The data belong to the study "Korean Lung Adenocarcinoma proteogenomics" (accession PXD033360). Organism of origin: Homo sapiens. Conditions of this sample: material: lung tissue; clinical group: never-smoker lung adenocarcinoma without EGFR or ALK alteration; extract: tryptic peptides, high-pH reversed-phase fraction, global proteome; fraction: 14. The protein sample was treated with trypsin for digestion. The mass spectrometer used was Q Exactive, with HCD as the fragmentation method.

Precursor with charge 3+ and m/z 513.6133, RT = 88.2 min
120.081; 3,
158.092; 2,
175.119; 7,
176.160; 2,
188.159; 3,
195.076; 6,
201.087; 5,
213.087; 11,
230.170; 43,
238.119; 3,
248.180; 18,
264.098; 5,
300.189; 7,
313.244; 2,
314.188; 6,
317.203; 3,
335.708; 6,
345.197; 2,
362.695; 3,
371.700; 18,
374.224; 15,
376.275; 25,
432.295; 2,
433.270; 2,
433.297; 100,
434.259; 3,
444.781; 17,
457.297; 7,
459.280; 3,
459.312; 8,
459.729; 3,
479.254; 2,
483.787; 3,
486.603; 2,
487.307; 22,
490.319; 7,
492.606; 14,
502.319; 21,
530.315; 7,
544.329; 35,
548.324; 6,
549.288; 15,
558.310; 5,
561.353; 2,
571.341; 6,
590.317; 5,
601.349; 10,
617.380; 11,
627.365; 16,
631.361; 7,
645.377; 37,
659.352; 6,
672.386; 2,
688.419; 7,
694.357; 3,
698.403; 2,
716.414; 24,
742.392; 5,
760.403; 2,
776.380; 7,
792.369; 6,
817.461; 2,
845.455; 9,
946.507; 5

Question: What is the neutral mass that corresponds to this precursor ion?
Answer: It comes to 1537.818 Da, via (m/z − 1.00728) × 3.

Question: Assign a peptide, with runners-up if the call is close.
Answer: (tmt)-SGLGTAEM(ox)NGK(tmt), 99%

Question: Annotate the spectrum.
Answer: 201.09 [internal-AE] | 230.17 [intact tag] | 317.20 [b1] | 374.22 [b2] | 376.28 [y1] | 433.30 [y2] | 459.31 [a3] | 487.31 [b3] | 530.32 [y3-NH3] | 544.33 [b4] | 617.38 [a5] | 627.37 [b5-H2O] | 645.38 [b5] | 688.42 [a6] | 698.40 [b6-H2O] | 716.41 [b6] | 817.46 [a7] | 845.46 [b7]

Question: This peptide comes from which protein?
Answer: Influenza virus NS1A-binding protein (IVNS1ABP, Q9Y6Y0), residues 359 to 369.

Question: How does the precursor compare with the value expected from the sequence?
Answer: With a calculated m/z of 513.6131, the error comes to +0.3 ppm.

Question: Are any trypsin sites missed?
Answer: There are none.

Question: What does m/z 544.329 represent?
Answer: m/z: 544.329 | Ion: b4 | Description: the first 4 residues (SGLG), charge 1+